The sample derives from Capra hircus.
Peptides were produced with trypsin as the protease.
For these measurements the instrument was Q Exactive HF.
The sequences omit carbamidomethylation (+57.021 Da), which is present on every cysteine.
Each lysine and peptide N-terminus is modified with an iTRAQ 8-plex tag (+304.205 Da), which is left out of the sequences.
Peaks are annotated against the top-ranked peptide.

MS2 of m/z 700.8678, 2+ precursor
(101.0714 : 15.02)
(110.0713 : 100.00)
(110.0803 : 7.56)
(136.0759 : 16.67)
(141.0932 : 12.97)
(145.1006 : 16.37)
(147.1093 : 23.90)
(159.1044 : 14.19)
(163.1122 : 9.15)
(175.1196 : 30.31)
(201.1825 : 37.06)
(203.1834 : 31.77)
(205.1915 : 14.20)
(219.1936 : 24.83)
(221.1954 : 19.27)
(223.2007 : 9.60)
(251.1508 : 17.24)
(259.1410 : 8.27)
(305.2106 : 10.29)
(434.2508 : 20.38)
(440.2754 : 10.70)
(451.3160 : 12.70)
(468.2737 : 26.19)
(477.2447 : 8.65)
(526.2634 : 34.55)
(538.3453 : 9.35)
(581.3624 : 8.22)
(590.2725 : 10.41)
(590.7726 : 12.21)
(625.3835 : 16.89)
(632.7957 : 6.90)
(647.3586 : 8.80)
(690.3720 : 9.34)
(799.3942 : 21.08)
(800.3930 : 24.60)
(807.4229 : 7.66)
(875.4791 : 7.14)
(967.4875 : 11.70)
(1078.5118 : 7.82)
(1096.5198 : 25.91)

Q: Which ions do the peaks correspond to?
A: y1 = 175.1196 | y4 = 526.2634 | y8 = 967.4875 | b5 = 875.4791 | y2-17 = 259.1410 | imm Y = 136.0759 | intact tag = 305.2106

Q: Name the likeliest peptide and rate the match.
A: EVNLDSYTR (0.99)